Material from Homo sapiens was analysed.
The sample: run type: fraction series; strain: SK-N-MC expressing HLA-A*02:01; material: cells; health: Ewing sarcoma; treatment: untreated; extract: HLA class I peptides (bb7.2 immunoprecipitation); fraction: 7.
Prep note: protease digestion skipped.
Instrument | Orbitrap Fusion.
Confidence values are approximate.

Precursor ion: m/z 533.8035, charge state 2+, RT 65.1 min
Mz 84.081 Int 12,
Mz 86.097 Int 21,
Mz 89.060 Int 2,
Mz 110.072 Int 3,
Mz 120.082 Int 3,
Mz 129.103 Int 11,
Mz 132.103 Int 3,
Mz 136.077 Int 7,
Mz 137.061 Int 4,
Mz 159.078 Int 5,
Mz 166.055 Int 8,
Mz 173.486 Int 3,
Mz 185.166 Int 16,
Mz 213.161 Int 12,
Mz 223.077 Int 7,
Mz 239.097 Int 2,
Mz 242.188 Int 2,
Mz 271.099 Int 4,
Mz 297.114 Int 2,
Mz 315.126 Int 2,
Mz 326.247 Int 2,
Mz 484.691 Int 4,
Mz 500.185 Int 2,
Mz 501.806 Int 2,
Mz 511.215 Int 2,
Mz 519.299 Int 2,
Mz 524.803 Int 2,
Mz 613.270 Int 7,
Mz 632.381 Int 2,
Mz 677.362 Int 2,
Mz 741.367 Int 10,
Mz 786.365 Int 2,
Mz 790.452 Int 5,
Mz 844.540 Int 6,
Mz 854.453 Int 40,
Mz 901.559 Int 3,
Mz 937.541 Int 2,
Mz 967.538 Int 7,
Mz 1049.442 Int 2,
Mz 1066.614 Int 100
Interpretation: VLLKLGGYGM(ox)
Posterior probability: 0.99
Also possible: nothing close
PTMs: oxidation on M10 | Chemical formula: C49H83N11O13S | From protein: NADH-ubiquinone oxidoreductase chain 4 (MT-ND4, P03905) | Residues: 234-243 | Organism: Homo sapiens | Precursor neutral mass: 1065.592 Da
Fragment assignments: 84.081 [imm(K-NH3)], 86.097 [imm(L/I)], 136.077 [imm(Y)], 159.078 [y2-CH4SO], 166.055 [y1], 185.166 [a2], 213.161 [b2], 223.077 [y2], 242.188 [LK internal], 326.247 [b3], 500.185 [y5], 501.806 [precursor-CH4SO 2+], 524.803 [precursor-H2O 2+], 613.270 [y6], 741.367 [y7], 790.452 [y8-CH4SO], 844.540 [b8], 854.453 [y8], 901.559 [b9], 967.538 [y9]